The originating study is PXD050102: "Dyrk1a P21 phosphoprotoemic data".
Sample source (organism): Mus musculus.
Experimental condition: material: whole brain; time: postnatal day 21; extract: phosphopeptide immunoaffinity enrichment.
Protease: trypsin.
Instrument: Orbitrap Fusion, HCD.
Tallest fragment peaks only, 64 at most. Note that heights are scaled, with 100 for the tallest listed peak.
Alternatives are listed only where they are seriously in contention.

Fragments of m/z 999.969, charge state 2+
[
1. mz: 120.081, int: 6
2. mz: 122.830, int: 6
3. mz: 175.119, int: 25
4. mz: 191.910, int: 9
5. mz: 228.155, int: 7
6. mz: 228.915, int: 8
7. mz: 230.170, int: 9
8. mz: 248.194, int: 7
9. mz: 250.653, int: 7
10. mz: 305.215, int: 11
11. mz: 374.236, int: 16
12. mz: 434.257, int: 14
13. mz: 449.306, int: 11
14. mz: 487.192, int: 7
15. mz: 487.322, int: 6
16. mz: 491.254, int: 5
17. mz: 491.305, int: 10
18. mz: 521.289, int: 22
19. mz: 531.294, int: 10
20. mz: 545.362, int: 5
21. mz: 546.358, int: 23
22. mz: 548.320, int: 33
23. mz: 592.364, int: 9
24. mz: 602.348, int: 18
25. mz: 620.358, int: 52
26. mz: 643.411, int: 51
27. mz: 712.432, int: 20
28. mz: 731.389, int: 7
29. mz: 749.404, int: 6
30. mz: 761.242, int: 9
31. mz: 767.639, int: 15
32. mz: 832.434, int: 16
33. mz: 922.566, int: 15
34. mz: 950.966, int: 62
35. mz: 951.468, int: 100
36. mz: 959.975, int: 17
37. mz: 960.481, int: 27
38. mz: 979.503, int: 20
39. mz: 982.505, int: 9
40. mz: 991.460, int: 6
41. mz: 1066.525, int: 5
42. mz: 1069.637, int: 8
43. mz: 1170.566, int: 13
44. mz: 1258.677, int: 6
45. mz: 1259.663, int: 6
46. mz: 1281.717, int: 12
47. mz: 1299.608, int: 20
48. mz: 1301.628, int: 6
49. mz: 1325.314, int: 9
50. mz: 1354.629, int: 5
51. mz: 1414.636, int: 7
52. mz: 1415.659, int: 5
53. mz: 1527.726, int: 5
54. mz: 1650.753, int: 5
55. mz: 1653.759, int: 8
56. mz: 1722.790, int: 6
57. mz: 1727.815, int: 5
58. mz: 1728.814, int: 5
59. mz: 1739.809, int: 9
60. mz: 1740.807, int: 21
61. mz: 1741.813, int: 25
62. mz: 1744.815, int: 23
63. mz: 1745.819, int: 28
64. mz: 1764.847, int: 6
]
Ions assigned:
| m/z | ion |
|---|---|
| 548.32 | y4 |
| 175.12 | y1 |
| 1299.61 | y11 |
| 602.35 | b3-H3PO4 |
| 1170.57 | y10 |
| 305.22 | whole tag |
| 531.29 | y4-NH3 |
| 982.51 | y8 |
| 731.39 | b4-H3PO4 |
| 1414.64 | y12 |
| 120.08 | imm F |
| 991.46 | prec-NH3++ |
| 487.32 | b2-H3PO4 |
| 1066.53 | b7-H3PO4 |
| 1527.73 | y13 |
Ranked matches:
  [TMTpro]-S[Phospho]IDEGMFSAEPYLR | firm
Elemental formula: C79[13C]7H133N18[15N]2O30PS
Monoisotopic mass: 1997.9130 Da
Intensity explained: 19%
Cleavages seen: 7 of 13
Taxon: Mus musculus
Precursor neutral mass: 1997.923 Da